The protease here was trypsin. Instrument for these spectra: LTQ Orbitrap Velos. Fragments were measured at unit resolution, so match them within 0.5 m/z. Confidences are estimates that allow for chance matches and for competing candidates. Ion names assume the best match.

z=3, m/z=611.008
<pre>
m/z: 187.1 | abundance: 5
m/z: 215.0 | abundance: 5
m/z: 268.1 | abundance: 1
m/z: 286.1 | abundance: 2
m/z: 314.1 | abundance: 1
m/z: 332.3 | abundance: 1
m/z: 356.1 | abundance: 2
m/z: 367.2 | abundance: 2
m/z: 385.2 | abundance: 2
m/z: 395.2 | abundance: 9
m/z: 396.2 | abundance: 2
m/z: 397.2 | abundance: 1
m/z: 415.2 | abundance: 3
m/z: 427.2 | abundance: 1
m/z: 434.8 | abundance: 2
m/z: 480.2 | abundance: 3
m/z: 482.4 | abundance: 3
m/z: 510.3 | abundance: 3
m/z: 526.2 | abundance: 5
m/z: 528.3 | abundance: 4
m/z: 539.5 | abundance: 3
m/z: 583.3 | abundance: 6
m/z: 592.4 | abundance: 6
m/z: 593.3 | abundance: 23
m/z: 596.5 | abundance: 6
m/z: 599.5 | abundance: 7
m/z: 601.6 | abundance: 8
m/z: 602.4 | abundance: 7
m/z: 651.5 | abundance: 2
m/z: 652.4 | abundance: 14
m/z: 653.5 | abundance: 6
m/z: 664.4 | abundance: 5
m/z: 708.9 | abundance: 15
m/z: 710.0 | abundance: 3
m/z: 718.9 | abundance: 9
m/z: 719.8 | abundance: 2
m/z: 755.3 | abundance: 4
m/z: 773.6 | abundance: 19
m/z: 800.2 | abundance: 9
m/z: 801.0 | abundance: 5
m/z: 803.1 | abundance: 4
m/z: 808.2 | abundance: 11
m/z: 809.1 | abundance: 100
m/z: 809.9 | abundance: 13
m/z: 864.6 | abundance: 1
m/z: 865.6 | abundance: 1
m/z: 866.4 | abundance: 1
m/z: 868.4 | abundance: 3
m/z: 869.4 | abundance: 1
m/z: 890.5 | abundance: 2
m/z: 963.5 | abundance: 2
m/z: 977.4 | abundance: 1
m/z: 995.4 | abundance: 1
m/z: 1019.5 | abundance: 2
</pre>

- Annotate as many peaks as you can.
  y3 395.2, y4 526.2, y6 755.3, y7 868.4, y11^2+ 652.4, y12^2+ 708.9, y13^2+ 773.6, y14^2+ 809.1, b2 215.0, b3 286.1, b4 415.2, b5 528.3, b9^2+ 482.4, b11^2+ 596.5, b13^2+ 718.9, y14-H2O^2+ 800.2, a2 187.1, y3 isotope 396.2, y7 isotope 869.4

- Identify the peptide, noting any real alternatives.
  TLAEIAK[Label:13C(6)15N(2)]VELDNMPLR[Label:13C(6)15N(4)]
Match confidence: very strong

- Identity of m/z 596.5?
  The signal at m/z 596.5 corresponds to b11^2+, namely the first 11 residues (TLAEIAKVELD), charge 2+.